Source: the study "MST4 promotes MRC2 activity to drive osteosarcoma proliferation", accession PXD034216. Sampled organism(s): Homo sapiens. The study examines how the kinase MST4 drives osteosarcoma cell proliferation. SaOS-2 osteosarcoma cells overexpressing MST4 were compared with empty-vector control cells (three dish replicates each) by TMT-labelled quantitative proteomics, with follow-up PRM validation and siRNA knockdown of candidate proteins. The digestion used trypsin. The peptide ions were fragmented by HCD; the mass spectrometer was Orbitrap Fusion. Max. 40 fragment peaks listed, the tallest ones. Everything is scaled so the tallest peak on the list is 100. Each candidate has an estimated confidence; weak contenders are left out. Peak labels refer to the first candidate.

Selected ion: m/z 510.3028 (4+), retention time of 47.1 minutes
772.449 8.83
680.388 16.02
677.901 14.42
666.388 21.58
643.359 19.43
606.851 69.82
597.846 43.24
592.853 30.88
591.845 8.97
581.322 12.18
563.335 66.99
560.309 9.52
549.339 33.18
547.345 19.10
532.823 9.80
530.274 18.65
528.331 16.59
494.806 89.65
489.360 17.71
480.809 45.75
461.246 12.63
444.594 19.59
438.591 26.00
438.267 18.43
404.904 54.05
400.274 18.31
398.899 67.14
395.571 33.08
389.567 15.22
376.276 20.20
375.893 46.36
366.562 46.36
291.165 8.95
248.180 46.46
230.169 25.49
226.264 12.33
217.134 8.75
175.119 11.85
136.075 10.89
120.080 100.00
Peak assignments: 175.119: y1, 461.246: y4, 560.309: y5, 677.901: y12^2+, 400.274: b2, 547.345: b3, 666.388: b4-H2O, 120.080: immonium F, 230.169: whole tag
Proposed peptide: [TMT6plex]-VAFHPARPFLLVASQR [strong, 90%]
Modified residues: a TMT 6/10/11-plex tag on the N-terminus | Formula: C93[13C]4H153N26[15N]O21 | Precursor mass error: -0.9 ppm | Backbone bonds with an ion: 6 of 15 | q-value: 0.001 | From protein: Ribosome biogenesis protein BOP1 (BOP1, Q14137) | Location: 585-600 | Observed mass: 2037.182 Da